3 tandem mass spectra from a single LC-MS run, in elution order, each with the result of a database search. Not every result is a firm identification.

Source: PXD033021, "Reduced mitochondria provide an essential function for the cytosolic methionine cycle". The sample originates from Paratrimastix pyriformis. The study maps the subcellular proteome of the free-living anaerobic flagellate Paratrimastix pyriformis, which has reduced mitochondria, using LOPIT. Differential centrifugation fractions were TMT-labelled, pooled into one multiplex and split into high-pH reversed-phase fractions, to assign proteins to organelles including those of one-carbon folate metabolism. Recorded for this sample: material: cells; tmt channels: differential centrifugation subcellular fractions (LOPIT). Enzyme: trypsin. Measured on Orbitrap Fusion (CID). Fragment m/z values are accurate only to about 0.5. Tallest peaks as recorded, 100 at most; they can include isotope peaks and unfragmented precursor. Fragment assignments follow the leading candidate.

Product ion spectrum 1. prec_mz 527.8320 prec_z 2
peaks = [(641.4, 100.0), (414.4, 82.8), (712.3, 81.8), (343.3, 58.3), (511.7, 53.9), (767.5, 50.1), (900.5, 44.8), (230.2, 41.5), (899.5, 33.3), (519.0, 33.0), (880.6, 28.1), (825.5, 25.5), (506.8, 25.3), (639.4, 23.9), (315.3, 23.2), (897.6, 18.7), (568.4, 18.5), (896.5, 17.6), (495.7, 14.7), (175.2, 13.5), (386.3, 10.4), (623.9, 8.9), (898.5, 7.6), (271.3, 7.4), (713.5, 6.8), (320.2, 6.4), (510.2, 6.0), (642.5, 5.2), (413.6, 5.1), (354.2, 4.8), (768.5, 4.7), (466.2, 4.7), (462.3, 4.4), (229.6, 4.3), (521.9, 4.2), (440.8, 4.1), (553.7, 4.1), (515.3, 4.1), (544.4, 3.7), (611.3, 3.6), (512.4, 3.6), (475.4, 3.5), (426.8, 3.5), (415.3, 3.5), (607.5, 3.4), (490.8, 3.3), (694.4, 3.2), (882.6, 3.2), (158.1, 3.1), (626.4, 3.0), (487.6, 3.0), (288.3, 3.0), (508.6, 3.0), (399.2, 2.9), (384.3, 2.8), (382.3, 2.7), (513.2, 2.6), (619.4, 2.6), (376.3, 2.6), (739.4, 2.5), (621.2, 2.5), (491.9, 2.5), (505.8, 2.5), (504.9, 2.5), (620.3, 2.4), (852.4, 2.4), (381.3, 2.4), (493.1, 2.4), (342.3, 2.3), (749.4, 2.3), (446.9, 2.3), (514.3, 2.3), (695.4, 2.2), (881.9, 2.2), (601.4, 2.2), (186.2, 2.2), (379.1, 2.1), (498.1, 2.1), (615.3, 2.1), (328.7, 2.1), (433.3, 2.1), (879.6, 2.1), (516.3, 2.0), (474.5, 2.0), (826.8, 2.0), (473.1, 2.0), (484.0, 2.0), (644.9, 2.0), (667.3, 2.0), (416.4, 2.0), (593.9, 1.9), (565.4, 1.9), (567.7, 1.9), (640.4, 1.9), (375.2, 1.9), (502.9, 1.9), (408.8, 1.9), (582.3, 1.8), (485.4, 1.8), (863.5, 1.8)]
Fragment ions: 175.2 -> y1 +R, 288.3 -> y2 +L, 544.4 -> y5 +GAQ, 641.4 -> y6 +P, 712.3 -> y7 +A, 343.3 -> b1 +(+229.16)-L, 414.4 -> b2 +A, 568.4 -> b4 +PG, 639.4 -> b5 +A, 767.5 -> b6 +Q, 880.6 -> b7 +L, 158.1 -> y1-NH3, 315.3 -> a1, 386.3 -> a2, 519.0 -> precursor-H2O++, 415.3 -> b2 iso1, 640.4 -> b5 iso1, 642.5 -> y6 iso1, 713.5 -> y7 iso1, 768.5 -> b6 iso1
Ranking:
1. (+229.16)-LAPGAQLR 98%
Mods: a TMT 6/10/11-plex tag on the N-terminus
Monoisotopic mass: 1053.6498 Da
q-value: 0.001
Protein's organism: Paratrimastix pyriformis
Neutral mass: 1053.649 Da

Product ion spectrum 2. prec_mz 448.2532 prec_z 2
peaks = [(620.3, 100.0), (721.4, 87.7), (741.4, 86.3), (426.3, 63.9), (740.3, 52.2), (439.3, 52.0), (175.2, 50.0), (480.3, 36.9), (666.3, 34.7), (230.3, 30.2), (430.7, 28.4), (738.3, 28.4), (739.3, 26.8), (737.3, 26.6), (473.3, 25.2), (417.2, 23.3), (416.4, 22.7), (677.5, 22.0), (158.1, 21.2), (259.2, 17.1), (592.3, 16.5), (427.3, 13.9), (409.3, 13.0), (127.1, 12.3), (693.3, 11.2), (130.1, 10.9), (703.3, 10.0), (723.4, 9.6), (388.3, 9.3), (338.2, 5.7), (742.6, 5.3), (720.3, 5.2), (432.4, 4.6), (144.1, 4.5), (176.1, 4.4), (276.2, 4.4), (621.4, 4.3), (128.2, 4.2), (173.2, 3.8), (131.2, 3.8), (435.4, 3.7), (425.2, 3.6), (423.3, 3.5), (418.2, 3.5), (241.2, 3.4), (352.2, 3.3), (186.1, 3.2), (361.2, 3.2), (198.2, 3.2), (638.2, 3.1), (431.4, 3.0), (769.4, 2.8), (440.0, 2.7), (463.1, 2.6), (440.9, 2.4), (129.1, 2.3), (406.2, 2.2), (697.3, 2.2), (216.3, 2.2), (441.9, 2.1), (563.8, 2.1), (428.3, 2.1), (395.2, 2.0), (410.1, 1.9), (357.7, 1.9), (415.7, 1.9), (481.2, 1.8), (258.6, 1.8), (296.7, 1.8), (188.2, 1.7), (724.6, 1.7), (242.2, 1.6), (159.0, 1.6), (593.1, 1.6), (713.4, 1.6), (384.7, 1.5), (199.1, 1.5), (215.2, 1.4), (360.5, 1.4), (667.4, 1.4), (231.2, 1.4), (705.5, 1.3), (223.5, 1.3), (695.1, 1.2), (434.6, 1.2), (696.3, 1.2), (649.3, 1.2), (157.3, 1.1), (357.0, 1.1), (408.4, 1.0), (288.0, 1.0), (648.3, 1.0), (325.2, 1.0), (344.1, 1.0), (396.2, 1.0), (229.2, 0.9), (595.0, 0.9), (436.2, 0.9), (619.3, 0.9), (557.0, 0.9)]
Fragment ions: nothing assigned
Ranking: unidentified
Neutral mass: 894.492 Da

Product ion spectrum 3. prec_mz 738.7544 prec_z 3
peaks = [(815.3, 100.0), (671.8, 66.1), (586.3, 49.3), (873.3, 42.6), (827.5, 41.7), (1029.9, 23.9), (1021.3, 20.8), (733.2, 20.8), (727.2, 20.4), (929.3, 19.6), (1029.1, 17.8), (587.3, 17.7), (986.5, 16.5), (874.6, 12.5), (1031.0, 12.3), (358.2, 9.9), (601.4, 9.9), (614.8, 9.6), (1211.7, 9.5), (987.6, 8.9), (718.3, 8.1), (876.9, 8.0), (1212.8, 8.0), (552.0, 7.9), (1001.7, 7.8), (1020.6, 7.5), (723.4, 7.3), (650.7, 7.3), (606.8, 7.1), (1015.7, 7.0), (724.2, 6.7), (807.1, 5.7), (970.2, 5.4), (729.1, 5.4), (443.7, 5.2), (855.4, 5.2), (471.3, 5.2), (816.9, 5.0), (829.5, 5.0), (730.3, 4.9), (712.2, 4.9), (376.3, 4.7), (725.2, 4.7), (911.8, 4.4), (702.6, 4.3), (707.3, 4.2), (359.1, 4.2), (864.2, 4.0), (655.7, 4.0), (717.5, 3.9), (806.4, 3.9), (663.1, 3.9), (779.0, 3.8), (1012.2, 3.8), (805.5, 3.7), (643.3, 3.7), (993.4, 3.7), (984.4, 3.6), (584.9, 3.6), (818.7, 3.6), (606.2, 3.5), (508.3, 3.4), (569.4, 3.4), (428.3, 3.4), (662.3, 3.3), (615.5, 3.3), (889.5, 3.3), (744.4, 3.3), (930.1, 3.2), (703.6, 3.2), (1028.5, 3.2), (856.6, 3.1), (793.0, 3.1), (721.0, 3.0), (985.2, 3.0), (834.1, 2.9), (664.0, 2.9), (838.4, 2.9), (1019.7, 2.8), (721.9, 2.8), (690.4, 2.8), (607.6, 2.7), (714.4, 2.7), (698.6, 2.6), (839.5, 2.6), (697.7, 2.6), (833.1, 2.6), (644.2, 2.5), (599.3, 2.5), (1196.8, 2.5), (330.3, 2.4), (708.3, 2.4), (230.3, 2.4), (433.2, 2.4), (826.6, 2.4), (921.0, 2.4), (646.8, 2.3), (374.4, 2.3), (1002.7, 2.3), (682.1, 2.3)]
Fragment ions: 614.8 -> y10++, 671.8 -> y11++ +I, 929.3 -> y16++, 358.2 -> b1 +(+229.16)-Q, 643.3 -> b4 +LDG, 744.4 -> b5 +T, 873.3 -> b6 +E, 986.5 -> b7 +I, 1196.8 -> b9 +PL, 1020.6 -> b16++, 1211.7 -> y10-NH3, 727.2 -> y12-H2O++, 330.3 -> a1, 586.3 -> y5 or b3, 815.3 -> y14++ or b12++, 987.6 -> b7 iso1, 1212.8 -> y10-NH3 iso1
Ranking:
1. (+229.16)-QLDGTEIPLYLRPLSNR 98%
Mods: a TMT 6/10/11-plex tag on the N-terminus
Monoisotopic mass: 2213.2371 Da
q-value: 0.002
Protein's organism: Paratrimastix pyriformis
Neutral mass: 2213.241 Da